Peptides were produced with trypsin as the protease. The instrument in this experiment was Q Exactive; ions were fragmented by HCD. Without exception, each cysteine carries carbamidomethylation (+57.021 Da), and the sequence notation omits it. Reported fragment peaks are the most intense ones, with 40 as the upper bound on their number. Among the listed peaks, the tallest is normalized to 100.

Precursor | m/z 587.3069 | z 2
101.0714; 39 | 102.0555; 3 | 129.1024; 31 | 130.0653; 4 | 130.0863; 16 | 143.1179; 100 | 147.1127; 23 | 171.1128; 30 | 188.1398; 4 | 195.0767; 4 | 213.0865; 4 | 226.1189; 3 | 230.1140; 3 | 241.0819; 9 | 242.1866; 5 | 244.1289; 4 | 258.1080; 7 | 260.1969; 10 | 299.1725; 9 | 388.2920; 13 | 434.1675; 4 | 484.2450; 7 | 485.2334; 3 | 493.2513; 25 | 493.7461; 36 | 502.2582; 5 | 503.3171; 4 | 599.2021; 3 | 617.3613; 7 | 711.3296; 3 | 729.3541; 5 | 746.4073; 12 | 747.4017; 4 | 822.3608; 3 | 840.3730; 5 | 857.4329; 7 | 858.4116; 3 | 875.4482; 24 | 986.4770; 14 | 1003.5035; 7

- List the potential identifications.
  GLQEENDKLK
Probability: 99%
Alternatives: none in contention

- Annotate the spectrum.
  Q immonium (101.07); E immonium (102.06); y1-H2O (129.10); y1-NH3 (130.09); a2 (143.12); y1 (147.11); b2 (171.11); internal QE-CO (230.11); y2-H2O (242.19); internal DK (244.13); internal QE (258.11); y2 (260.20); b3 (299.17); y3 (388.29); y8-H2O 2+ (493.25); y8-NH3 2+ (493.75); y8 2+ (502.26); y4 (503.32); y5 (617.36); y6 (746.41); y7-H2O (857.43); y7-NH3 (858.41); y7 (875.45); y8-NH3 (986.48); y8 (1003.50)

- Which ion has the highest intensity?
  m/z 143.1179 corresponds to a2, i.e. the first 2 residues (GL), charge 1+, minus CO.